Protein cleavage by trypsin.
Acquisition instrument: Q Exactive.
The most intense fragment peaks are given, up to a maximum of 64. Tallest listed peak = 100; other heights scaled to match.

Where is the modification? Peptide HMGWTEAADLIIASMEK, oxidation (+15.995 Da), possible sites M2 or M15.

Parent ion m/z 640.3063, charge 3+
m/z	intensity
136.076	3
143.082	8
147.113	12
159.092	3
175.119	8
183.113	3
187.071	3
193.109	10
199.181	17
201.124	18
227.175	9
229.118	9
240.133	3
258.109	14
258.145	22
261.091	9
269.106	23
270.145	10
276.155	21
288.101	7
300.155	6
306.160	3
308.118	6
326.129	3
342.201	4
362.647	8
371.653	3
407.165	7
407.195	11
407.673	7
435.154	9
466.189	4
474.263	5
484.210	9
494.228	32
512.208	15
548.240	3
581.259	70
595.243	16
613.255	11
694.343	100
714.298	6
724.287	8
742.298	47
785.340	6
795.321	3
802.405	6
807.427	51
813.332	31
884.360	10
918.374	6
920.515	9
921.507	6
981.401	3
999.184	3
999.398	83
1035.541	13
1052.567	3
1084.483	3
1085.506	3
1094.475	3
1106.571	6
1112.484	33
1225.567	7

Modified at M15: HMGWTEAADLIIASM(+15.99)EK. M15 accounts for y5 at 581.259, y6 at 694.343 and b9 at 999.398, which M2 cannot do.

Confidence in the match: confident
Interpreted peaks:
143.082  int. AA
147.113  y1
159.092  Imm-W
187.071  int. AD
199.181  int. LI-CO
201.124  int. DL-CO
227.175  int. LI
229.118  int. DL
258.109  int. AAD
258.145  y2-H2O
269.106  b2
276.155  y2
300.155  int. ADL
308.118  b3-H2O
326.129  b3
342.201  int. DLI
362.647  b6-H2O++
371.653  b6++
435.154  int. ASM(+15.99)E
484.210  a4
512.208  b4
581.259  y5
595.243  b5-H2O
613.255  b5
694.343  y6
714.298  a6
724.287  b6-H2O
742.298  b6
785.340  a7
795.321  b7-H2O
807.427  y7
813.332  b7
920.515  y8
999.398  b9
1035.541  y9
1084.483  a10
1094.475  b10-H2O
1106.571  y10
1112.484  b10
1225.567  b11